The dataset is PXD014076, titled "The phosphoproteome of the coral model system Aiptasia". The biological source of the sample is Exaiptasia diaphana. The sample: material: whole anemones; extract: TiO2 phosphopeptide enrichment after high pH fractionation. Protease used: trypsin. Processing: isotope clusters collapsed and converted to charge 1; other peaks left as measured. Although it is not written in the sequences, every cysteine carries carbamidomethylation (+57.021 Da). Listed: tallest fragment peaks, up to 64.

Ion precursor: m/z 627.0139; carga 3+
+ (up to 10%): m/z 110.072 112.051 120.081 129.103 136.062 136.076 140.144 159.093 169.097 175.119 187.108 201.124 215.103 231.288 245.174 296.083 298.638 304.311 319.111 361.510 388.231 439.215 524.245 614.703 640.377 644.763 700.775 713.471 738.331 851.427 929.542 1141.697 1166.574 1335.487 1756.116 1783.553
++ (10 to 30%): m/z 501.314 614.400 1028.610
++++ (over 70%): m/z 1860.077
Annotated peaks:
  175.12 y1
  388.23 y3
  501.31 y4
  614.40 y5
  713.47 y6
  929.54 y8
  1028.61 y9
  1141.70 y10
  215.10 b2
  851.43 b8
  1166.57 b11
  187.11 a2
  110.07 imm. H
Peptide candidates:
1. VDLGSEHIVTDVLLVNR: 0.99
Theoretical neutral mass: 1878.0211 Da; Mass error: -0.6 ppm; Bond coverage: 9 of 16; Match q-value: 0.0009; Species: Exaiptasia diaphana; Neutral mass: 1878.020 Da